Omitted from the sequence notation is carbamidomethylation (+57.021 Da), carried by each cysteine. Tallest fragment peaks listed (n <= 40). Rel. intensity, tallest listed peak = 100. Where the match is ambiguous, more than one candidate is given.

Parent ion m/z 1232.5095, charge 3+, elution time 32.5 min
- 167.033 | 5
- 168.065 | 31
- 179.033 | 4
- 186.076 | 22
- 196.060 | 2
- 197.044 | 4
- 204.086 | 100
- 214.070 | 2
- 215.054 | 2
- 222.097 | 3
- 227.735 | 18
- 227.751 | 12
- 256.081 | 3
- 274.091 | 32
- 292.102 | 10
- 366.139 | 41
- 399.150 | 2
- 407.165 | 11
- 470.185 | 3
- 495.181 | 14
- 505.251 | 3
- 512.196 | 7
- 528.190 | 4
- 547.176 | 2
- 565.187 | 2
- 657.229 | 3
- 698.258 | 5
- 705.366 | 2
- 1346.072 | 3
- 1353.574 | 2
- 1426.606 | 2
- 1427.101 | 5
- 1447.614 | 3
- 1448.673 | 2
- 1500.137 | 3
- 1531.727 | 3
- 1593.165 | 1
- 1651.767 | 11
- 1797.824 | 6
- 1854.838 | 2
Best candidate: unidentified

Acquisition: Protease: trypsin. Which fragmentation method? HCD.